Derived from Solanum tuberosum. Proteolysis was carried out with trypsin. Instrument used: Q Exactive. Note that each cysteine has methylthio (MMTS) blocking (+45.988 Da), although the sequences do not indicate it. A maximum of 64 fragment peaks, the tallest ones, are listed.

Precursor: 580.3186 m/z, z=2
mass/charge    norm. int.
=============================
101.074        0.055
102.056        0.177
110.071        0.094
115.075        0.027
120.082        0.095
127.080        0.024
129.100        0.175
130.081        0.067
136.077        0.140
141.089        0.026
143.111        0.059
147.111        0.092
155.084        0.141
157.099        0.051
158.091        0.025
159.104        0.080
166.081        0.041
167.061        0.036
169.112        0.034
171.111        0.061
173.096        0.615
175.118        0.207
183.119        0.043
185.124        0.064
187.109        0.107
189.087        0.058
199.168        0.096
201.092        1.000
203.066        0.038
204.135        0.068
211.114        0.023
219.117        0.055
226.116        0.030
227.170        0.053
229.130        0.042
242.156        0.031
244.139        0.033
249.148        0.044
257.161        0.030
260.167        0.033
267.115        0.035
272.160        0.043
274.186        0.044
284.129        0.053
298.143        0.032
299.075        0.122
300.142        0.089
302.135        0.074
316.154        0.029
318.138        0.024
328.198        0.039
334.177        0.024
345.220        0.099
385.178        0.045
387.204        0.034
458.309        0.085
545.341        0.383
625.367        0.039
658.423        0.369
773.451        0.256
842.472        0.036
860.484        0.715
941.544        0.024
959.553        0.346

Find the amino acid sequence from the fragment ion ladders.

The precursor sits at m/z 580.3186 with charge 2+, so the neutral mass is 1158.623 Da.

Reading the y ions from the C-terminus, with water plus a proton (19.018) as the start:
y1 175.118: +156.100 = R
y2 274.186: +99.068 = V
y3 345.220: +71.034 = A
y4 458.309: +113.089 = L/I
y5 545.341: +87.032 = S
y6 658.423: +113.082 = L/I
y7 773.451: +115.028 = D
y8 860.484: +87.033 = S
y9 959.553: +99.069 = V
Spacing between the final y ion and MH+: 200.08 = perhaps A + E (order unknown)

Putting the steps together: [200.08]VSDLSLAVR. This is not a full sequence. Any L could be I.

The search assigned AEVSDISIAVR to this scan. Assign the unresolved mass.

- AE: calculated 200.080, observed 200.08
Whole peptide: calculated 1158.624 Da, measured 1158.623.

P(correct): 99%
Annotated peaks: y1 = 175.118, y2 = 274.186, y3 = 345.220, y4 = 458.309, y5 = 545.341, y6 = 658.423, y7 = 773.451, y8 = 860.484, y9 = 959.553, y1-NH3 = 158.091, y2-NH3 = 257.161, y3-NH3 = 328.198, y8-H2O = 842.472, y9-H2O = 941.544, a3 = 272.160, internal VSD = 302.135, imm. E = 102.056